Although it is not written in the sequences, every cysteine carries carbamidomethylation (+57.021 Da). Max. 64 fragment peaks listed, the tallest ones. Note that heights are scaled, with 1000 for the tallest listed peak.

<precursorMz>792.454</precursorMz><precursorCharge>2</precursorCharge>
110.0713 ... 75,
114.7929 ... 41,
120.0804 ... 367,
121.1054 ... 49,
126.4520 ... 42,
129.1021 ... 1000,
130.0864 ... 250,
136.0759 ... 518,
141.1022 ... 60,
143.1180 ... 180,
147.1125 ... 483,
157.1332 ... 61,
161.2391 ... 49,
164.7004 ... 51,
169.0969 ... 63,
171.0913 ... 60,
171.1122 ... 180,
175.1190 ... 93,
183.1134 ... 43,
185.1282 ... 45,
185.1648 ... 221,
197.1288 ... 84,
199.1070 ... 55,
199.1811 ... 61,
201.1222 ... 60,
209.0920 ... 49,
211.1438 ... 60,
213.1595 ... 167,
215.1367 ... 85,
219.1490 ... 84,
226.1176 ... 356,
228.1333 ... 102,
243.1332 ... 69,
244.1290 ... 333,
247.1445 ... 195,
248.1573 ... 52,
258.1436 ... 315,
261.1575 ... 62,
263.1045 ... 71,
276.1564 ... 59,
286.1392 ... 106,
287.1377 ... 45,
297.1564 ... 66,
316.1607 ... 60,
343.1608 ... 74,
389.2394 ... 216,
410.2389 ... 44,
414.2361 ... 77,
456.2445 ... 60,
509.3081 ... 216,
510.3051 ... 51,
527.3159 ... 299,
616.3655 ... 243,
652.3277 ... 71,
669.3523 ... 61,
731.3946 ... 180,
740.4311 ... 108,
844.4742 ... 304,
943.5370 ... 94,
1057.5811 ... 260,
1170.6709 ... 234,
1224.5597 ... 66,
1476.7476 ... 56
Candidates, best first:
1. VADKLNVIDNLLEK (99%)
Mods: none; Chemical formula: C70H122N18O23; Matched intensity: 65%; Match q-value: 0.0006; Order taken from the database: V1-A2, N10-L11
Fragment matches:
| m/z | ion |
|---|---|
| 129.10 | y1-H2O |
| 147.11 | y1 |
| 244.13 | internal DK |
| 258.14 | a3 |
| 844.47 | y7 |
| 527.32 | b5 |
| 1057.58 | y9 |
| 130.09 | y1-NH3 |
| 616.37 | y5 |
| 1170.67 | y10 |
| 185.16 | internal VI-CO |
| 389.24 | y3 |
| 509.31 | b5-H2O |
| 143.12 | a2 |
| 731.39 | y6 |
| 171.11 | b2 |
| 213.16 | internal VI |
| 740.43 | b7 |
| 286.14 | b3 |
| 228.13 | internal LN |
| 943.54 | y8 |
| 215.14 | internal LE-CO |
| 414.24 | b4 |
| 343.16 | internal IDN |
| 243.13 | internal LE |
| 456.24 | internal IDNL |
| 276.16 | y2 |
| 510.31 | b5-H2O iso1 |
| 287.14 | b3 iso1 |

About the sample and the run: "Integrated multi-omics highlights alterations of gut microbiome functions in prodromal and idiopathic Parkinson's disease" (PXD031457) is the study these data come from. Conditions of this sample: organism: human gut metagenome; material: feces. Proteins were proteolysed with trypsin. MS used: Q Exactive HF.